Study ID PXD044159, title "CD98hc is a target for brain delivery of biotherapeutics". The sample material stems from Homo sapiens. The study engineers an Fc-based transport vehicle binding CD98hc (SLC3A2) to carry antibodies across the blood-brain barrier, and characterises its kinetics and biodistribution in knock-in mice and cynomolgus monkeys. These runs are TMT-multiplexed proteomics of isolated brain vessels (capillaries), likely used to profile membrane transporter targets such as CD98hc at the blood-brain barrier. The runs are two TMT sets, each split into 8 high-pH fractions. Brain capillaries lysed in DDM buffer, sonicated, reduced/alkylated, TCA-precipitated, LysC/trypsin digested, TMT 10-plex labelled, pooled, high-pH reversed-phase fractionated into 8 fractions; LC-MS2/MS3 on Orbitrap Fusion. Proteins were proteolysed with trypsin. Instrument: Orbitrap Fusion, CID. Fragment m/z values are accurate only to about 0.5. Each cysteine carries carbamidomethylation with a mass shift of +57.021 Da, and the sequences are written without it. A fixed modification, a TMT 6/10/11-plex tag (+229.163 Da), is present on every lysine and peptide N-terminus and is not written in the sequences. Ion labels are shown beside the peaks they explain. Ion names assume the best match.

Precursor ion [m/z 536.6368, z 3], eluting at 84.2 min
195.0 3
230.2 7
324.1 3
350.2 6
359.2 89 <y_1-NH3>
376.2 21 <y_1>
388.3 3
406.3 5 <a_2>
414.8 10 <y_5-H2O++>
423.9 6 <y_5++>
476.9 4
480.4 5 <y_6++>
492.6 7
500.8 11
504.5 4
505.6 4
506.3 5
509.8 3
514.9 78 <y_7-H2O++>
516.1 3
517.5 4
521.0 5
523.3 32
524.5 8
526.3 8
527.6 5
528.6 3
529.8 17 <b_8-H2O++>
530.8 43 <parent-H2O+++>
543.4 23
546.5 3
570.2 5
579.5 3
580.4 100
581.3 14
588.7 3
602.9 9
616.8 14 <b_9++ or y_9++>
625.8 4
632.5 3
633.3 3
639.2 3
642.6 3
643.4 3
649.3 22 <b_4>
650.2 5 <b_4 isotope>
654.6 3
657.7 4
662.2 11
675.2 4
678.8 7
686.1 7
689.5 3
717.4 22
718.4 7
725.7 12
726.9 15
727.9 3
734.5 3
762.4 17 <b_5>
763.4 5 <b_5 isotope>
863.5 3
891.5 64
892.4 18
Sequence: M(ox)GQSLQEGRK (confidence 95%)
Modifications: oxidation on M1
Molecular formula: C61[13C]8H120N18[15N]2O21S
Mass error: +1.2 ppm
Matched intensity: 41%
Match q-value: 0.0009
Protein match: Putative uncharacterized protein encoded by LINC00208 (LINC00208, Q96KT6)
Residues: 1-10
Observed mass: 1606.889 Da
Stretches of unproven order: M1-S4, Q6-R9